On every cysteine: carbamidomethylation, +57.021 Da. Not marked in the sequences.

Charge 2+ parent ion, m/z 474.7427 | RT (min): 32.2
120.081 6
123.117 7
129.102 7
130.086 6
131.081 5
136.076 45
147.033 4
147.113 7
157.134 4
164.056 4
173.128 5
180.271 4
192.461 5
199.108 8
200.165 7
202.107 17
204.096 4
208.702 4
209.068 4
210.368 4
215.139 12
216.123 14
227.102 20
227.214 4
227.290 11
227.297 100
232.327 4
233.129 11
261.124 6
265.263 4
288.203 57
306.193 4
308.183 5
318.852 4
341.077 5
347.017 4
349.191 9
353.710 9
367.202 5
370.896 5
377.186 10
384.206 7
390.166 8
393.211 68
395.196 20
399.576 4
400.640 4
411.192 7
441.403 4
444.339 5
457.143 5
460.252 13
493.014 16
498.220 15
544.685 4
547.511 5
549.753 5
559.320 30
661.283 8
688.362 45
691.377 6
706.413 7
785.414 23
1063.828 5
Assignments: {"y2 +LR": 288.203, "y4 +GD": 460.252, "y5 +V": 559.320, "y6 +E": 688.362, "y7 +P": 785.414, "y7++": 393.211, "b2 +YP": 261.124, "b3 +E": 390.166, "b6 +VGD": 661.283, "y7-H2O++": 384.206, "a2": 233.129, "internal-PE-CO": 199.108, "internal-PE": 227.102, "internal-PEVGD": 498.220, "imm(Y)": 136.076}
Matches:
* YPEVGDLR [0.99]
Modified residues: none
Molecular formula: C42H65N11O14
Calculated mass: 947.4712 Da
Precursor error: -0.4 ppm
Backbone bonds with an ion: 5 of 7
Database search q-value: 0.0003
Species: Homo sapiens
Precursor neutral mass: 947.471 Da

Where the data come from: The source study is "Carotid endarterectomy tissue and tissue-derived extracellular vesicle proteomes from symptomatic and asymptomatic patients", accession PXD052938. Sample source (organism): Homo sapiens. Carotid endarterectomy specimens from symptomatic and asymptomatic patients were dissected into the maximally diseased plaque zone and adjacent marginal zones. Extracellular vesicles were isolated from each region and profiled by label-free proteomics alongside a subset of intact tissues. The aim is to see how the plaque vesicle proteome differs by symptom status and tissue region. Digestion enzyme: trypsin. Instrument: Orbitrap Exploris 480 (fragmentation by HCD).